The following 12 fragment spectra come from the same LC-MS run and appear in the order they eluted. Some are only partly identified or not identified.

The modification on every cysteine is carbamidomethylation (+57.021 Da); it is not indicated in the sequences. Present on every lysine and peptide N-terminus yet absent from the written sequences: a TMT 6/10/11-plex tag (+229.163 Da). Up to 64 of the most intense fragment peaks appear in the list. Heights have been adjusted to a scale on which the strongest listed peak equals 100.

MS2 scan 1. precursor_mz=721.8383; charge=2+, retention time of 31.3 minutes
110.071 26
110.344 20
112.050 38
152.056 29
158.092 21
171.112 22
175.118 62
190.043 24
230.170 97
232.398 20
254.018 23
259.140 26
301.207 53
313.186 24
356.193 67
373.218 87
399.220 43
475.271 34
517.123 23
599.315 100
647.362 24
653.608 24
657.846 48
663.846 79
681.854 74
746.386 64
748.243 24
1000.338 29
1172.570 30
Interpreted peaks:
mz,ion
175.118,y1 +R
373.218,y3 +PT
599.315,y5 +PE
301.207,b1 +A
475.271,b3 +SS
158.092,y1-NH3
259.140,y2-NH3
356.193,y3-NH3
746.386,b6-H3PO4
230.170,tag ion
What it could be:
1. ASSTST[+79.9663]PEPTR, 70%
2. ASSTS[+79.9663]TPEPTR, 15%
3. ASST[+79.9663]STPEPTR, 10%
Protein: Protein enabled homolog (ENAH, Q8N8S7)
Organism: Homo sapiens

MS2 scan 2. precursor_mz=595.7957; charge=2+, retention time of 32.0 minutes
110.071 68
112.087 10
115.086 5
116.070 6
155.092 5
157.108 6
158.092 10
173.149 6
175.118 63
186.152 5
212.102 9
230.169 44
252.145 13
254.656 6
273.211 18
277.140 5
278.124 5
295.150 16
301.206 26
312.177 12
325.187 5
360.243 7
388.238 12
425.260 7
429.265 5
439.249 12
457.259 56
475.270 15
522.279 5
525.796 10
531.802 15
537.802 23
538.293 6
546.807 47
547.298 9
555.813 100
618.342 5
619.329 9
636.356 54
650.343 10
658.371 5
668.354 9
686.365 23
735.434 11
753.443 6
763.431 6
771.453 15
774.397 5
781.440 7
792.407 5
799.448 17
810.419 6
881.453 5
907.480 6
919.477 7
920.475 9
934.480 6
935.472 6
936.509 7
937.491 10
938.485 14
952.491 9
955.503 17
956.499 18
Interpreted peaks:
mz,ion
175.118,y1 +R
312.177,y2 +H
425.260,y3 +L
636.356,y5 +PN
301.206,b1 +A
388.238,b2 +S
157.108,y1-H2O
158.092,y1-NH3
295.150,y2-NH3
522.279,y4-NH3
619.329,y5-NH3
792.407,y7-H3PO4
457.259,b3-H3PO4
668.354,b5-H3PO4
781.440,b6-H3PO4
273.211,a1
360.243,a2
546.807,parent-H3PO4++
212.102,internal-PN
325.187,internal-PNL
110.071,H immonium
112.087,R-NH3 immonium
230.169,tag ion
What it could be:
1. ASS[+79.9663]PNLHR, 99%
Precursor mass error: -3.3 ppm
Protein: Serine/threonine-protein kinase Nek3 (NEK3, P51956)
Organism: Homo sapiens

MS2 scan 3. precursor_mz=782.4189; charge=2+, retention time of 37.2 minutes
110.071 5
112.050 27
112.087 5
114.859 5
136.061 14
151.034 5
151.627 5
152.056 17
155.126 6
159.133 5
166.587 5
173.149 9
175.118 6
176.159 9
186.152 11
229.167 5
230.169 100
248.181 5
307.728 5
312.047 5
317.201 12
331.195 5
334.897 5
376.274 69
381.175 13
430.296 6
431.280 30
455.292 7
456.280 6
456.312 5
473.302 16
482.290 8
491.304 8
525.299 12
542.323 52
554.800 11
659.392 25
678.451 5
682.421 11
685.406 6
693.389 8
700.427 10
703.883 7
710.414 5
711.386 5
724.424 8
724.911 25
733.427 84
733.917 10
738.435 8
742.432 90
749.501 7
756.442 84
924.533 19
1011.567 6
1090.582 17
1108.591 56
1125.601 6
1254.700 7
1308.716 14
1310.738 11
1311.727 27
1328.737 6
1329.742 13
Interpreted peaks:
mz,ion
376.274,y1 +K
491.304,y2 +D
659.392,y4 +PA
756.442,y5 +P
924.533,y7 +PA
317.201,b1 +S
473.302,b2 +R
738.435,y5-H2O
455.292,b2-H2O
456.280,b2-NH3
542.323,b3-H3PO4
710.414,b5-H3PO4
1090.582,b9-H3PO4
733.427,parent-H3PO4++
381.175,internal-PPAD
112.087,R-NH3 immonium
230.169,tag ion
What it could be:
1. SRS[+79.9663]PAPPADK, 99%
Precursor mass error: +0.6 ppm
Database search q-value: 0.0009
Protein: Nuclear receptor corepressor 2 (NCOR2, Q9Y618)
Organism: Homo sapiens

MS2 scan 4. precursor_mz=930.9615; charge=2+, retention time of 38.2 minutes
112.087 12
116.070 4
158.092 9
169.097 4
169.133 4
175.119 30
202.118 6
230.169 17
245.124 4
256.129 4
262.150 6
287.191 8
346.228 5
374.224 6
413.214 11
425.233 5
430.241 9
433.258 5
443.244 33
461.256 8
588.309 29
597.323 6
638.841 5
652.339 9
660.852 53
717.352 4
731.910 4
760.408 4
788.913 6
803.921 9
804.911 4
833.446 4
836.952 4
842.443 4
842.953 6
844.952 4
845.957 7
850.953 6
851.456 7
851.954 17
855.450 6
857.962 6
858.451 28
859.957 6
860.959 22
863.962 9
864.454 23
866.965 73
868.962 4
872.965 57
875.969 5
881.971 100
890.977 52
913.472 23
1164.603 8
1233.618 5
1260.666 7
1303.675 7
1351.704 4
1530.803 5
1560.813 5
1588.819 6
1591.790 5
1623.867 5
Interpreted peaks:
mz,ion
175.119,y1 +R
262.150,y2 +S
430.241,y4 +PA
588.309,y6 +GT
717.352,y7 +E
913.472,y9 +PV
660.852,y13++
287.191,b1 +G
374.224,b2 +S
158.092,y1-NH3
245.124,y2-NH3
413.214,y4-NH3
1303.675,y13-NH3
652.339,y13-NH3++
443.244,b3-H3PO4
597.323,b5-H3PO4
1588.819,b15-H3PO4
346.228,a2
881.971,parent-H3PO4++
169.097,internal-PA
256.129,internal-GTP
112.087,R-NH3 immonium
230.169,tag ion
What it could be:
1. GSS[+79.9663]PGPRPVEGTPASR, 99%
Precursor mass error: -0.5 ppm
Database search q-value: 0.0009
Protein: Chromatin assembly factor 1 subunit B (CHAF1B, Q13112)
Organism: Homo sapiens

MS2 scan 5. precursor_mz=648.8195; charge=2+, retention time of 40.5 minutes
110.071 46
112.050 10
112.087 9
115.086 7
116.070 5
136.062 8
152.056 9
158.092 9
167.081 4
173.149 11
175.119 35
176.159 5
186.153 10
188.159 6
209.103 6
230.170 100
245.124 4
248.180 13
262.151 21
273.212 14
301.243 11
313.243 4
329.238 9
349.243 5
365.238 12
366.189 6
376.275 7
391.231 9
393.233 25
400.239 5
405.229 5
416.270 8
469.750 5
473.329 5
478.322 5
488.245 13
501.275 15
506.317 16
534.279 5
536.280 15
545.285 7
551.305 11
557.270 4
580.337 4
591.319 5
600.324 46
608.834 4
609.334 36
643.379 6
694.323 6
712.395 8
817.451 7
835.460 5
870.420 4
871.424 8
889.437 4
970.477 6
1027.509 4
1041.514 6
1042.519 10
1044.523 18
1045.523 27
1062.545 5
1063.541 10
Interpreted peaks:
mz,ion
175.119,y1 +R
551.305,y5
329.238,b1 +V
416.270,b2 +S
158.092,y1-NH3
366.189,y3-NH3
534.279,y5-NH3
870.420,y8-H3PO4
301.243,a1
110.071,H immonium
112.087,R-NH3 immonium
230.170,tag ion
What it could be:
1. VSYS[+79.9663]PAHAR, 90%
2. VSY[+79.9663]SPAHAR, 5%
Precursor mass error: +1.4 ppm
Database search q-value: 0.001
Protein: Endothelial transcription factor GATA-2 (GATA2, P23769)
Organism: Homo sapiens

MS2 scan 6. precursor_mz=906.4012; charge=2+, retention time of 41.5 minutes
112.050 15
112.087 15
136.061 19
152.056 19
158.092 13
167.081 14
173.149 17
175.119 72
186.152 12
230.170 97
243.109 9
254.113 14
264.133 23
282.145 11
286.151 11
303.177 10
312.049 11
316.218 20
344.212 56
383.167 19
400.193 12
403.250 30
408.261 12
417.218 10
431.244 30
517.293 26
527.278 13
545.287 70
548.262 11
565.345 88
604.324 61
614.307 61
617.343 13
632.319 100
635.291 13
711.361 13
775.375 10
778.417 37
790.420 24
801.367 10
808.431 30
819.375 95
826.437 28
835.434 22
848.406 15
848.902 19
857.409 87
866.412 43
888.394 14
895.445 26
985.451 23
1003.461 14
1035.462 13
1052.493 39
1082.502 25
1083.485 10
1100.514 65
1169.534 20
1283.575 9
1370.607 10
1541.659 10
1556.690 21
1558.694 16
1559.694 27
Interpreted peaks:
mz,ion
175.119,y1 +R
303.177,y2 +Q
417.218,y3 +N
548.262,y4 +M
635.291,y5 +S
819.375,y7 +PS
1003.461,y9 +PS
1100.514,y10 +P
344.212,b1 +N
431.244,b2 +S
545.287,b3 +N
158.092,y1-NH3
286.151,y2-NH3
400.193,y3-NH3
801.367,y7-H2O
985.451,y9-H2O
1082.502,y10-H2O
1083.485,y10-NH3
1169.534,y11-H3PO4
1283.575,y12-H3PO4
1370.607,y13-H3PO4
527.278,b3-H2O
614.307,b4-H3PO4
711.361,b5-H3PO4
895.445,b7-H3PO4
316.218,a1
403.250,a2
517.293,a3
857.409,parent-H3PO4++
243.109,internal-NQ
264.133,internal-PPS-H2O
282.145,internal-PPS
112.087,R-NH3 immonium
230.170,tag ion
What it could be:
1. NSNS[+79.9663]PPSPSSMNQR, 55%
2. NSNSPPS[+79.9663]PSSMNQR, 40%
Protein: Interferon regulatory factor 2-binding protein 2 (IRF2BP2, Q7Z5L9)
Organism: Homo sapiens

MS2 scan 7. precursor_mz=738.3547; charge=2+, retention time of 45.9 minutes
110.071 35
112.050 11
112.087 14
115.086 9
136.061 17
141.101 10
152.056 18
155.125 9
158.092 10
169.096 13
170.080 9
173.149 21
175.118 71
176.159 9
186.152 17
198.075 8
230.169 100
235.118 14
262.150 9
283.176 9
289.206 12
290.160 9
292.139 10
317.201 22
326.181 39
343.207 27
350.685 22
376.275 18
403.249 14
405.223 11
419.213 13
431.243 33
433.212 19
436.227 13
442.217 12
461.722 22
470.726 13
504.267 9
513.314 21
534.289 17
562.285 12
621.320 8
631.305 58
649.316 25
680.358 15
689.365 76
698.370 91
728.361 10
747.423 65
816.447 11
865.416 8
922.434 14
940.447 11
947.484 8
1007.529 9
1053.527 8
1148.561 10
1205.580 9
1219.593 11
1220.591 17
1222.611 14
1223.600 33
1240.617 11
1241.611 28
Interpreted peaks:
mz,ion
175.118,y1 +R
343.207,y3 +PA
513.314,y5 +GL
747.423,y7 +PH
317.201,b1 +S
431.243,b2 +N
562.285,b3 +M
158.092,y1-NH3
326.181,y3-NH3
816.447,y8-H3PO4
947.484,y9-H3PO4
631.305,b4-H3PO4
728.361,b5-H3PO4
865.416,b6-H3PO4
433.212,b6-H3PO4++
922.434,b7-H3PO4
461.722,b7-H3PO4++
289.206,a1
403.249,a2
534.289,a3
689.365,parent-H3PO4++
141.101,internal-PA-CO
169.096,internal-PA
235.118,internal-PH
292.139,internal-PHG
405.223,internal-PHGL
110.071,H immonium
112.087,R-NH3 immonium
230.169,tag ion
What it could be:
1. SNMS[+79.9663]PHGLPAR, 99%
Precursor mass error: -0.4 ppm
Protein: Metastasis-associated protein MTA1 (MTA1, Q13330)
Organism: Homo sapiens

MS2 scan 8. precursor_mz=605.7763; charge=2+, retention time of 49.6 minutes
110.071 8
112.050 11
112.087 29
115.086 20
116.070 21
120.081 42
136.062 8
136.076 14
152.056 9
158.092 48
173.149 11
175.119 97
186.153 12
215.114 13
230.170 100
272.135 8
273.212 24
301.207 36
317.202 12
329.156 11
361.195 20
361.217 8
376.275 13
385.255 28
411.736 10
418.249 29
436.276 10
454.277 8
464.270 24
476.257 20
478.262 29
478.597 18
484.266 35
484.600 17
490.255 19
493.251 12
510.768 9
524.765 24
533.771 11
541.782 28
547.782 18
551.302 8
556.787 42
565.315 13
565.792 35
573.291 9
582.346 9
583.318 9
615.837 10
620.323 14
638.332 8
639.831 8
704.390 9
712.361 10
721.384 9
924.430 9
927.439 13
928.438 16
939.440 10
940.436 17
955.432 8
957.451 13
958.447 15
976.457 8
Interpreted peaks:
mz,ion
175.119,y1 +R
493.251,y5
301.207,b1 +A
464.270,b2 +Y
551.302,b3 +S
158.092,y1-NH3
215.114,y2-NH3
272.135,y3-NH3
329.156,y4-NH3
620.323,b4-H3PO4
273.212,a1
436.276,a2
556.787,parent-H3PO4++
112.087,R-NH3 immonium
120.081,F immonium
136.076,Y immonium
230.170,tag ion
What it could be:
1. AYSS[+79.9663]FGGGR, 98%
Precursor mass error: -0.2 ppm
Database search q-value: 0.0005
Protein: Eukaryotic translation initiation factor 4H (EIF4H, Q15056)
Organism: Homo sapiens

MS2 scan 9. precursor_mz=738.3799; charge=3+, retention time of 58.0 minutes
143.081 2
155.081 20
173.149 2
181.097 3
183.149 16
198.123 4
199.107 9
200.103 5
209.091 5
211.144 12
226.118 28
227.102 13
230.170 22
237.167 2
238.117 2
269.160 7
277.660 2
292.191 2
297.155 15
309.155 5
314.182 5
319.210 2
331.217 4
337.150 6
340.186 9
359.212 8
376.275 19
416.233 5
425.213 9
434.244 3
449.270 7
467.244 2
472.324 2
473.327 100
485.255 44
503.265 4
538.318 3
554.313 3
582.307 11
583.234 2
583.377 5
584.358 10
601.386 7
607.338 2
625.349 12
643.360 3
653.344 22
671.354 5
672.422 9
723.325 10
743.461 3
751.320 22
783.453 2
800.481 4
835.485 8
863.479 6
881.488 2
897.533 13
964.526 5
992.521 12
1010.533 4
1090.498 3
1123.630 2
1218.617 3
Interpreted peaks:
mz,ion
376.275,y1 +K
473.327,y2 +P
237.167,y2++
601.386,y3 +Q
672.422,y4 +A
743.461,y5 +A
800.481,y6 +G
897.533,y7 +P
449.270,y7++
1123.630,y9 +PE
359.212,b1 +E
416.233,b2 +G
583.234,b3 +S[+79.9663]
751.320,b5 +PA
1090.498,b8 +PLE
583.377,y3-H2O
584.358,y3-NH3
783.453,y6-NH3
485.255,b3-H3PO4
582.307,b4-H3PO4
653.344,b5-H3PO4
863.479,b7-H3PO4
992.521,b8-H3PO4
1218.617,b10-H3PO4
331.217,a1
723.325,a5
143.081,internal-AA
155.081,internal-PG
183.149,internal-PL-CO
198.123,internal-QP-CO
199.107,internal-EP-CO
200.103,internal-AQ
209.091,internal-EP-H2O
211.144,internal-PL
226.118,internal-QP
227.102,internal-EP
297.155,internal-AQP
340.186,internal-PLE
425.213,internal-PGAAQ
230.170,tag ion
What it could be:
1. EGS[+79.9663]PAPLEPEPGAAQPK, 99%
Precursor mass error: -0.2 ppm
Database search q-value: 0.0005
Protein: Forkhead box protein K2 (FOXK2, Q01167)
Organism: Homo sapiens

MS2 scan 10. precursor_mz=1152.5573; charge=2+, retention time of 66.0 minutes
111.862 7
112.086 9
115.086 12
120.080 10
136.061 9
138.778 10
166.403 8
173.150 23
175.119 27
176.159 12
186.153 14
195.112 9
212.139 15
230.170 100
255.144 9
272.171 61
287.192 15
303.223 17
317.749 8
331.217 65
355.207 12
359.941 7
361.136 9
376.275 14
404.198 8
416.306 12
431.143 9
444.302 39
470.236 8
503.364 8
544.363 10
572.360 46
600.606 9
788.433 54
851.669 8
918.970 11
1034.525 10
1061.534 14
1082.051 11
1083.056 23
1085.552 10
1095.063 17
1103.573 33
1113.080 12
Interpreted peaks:
mz,ion
175.119,y1 +R
272.171,y2 +P
331.217,b1 +T
444.302,b2 +L
572.360,b3 +Q
788.433,b5 +TD
1103.573,b8 +SID
255.144,y2-NH3
355.207,y3-H3PO4
303.223,a1
416.306,a2
544.363,a3
112.086,R-NH3 immonium
120.080,F immonium
230.170,tag ion
What it could be:
1. TLQTDSIDSFETQRT[+79.9663]PR, 95%
Precursor mass error: +0.1 ppm
Protein: Retinoblastoma-associated protein (RB1, P06400)
Organism: Homo sapiens

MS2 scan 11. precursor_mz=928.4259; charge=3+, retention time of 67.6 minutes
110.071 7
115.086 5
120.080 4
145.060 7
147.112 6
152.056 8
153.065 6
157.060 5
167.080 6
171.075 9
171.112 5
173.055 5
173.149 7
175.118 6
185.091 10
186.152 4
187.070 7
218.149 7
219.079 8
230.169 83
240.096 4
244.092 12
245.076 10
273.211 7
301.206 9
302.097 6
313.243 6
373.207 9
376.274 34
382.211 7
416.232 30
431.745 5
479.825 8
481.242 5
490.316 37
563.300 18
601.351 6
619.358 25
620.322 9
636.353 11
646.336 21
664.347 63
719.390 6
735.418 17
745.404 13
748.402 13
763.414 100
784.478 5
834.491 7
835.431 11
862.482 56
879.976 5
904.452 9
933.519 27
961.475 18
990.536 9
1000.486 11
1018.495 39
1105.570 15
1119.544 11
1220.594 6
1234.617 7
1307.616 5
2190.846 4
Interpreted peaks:
mz,ion
376.274,y1 +K
490.316,y2 +N
619.358,y3 +E
748.402,y4 +E
835.431,y5 +S
301.206,b1 +A
416.232,b2 +D
563.300,b3 +F
664.347,b4 +T
763.414,b5 +V
862.482,b6 +V
933.519,b7 +A
990.536,b8 +G
1105.570,b9 +D
1234.617,b10 +E
601.351,y3-H2O
904.452,y6-H3PO4
961.475,y7-H3PO4
481.242,y7-H3PO4++
1018.495,y8-H3PO4
1119.544,y9-H3PO4
1220.594,y10-H3PO4
1307.616,y11-H3PO4
646.336,b4-H2O
745.404,b5-H2O
273.211,a1
636.353,a4
735.418,a5
834.491,a6
145.060,internal-GS
171.112,internal-VA
173.055,internal-GD
187.070,internal-EG
244.092,internal-EN
245.076,internal-DE
302.097,internal-GDE
120.080,F immonium
230.169,tag ion
What it could be:
1. ADFTVVAGDEGSSTTGGS[+79.9663]SEENK, 95%
Precursor mass error: -1.0 ppm
Protein: DNA ligase 3 (LIG3, P49916)
Organism: Homo sapiens

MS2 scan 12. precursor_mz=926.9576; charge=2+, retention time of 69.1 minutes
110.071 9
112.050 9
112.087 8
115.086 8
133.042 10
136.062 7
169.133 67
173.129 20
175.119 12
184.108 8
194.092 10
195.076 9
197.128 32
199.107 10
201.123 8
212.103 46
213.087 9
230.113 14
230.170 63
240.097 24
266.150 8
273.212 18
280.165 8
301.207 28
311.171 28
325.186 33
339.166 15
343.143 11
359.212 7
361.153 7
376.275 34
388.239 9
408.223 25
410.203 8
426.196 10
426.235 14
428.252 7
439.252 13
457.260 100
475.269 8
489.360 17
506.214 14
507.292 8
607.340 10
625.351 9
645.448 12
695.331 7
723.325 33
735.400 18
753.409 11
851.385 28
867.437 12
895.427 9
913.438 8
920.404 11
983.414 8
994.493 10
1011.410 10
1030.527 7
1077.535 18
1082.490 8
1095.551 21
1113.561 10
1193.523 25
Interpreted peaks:
mz,ion
301.207,b1 +A
388.239,b2 +S
723.325,b5 +S[+79.9663]PA
851.385,b6 +Q
1011.410,b7 +C
428.252,y4-H2O
457.260,b3-H3PO4
625.351,b5-H3PO4
753.409,b6-H3PO4
913.438,b7-H3PO4
1113.561,b9-H3PO4
1193.523,b9-H2O
273.212,a1
695.331,a5
983.414,a7
325.186,internal-PVQ
343.143,internal-CVT-H2O
361.153,internal-CVT
426.235,internal-TPVQ
133.042,C(cam) immonium
230.170,tag ion
What it could be:
1. ASS[+79.9663]PAQCVTPVQTVV, 99%
Precursor mass error: +0.1 ppm
Protein: Phosphatidylinositol-3,5-bisphosphate 3-phosphatase MTMR2 (MTMR2, Q13614)
Organism: Homo sapiens

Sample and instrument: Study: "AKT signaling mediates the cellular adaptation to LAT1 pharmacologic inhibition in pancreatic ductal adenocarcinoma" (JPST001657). Species: Homo sapiens. Proteins were proteolysed with trypsin. Run on Q Exactive.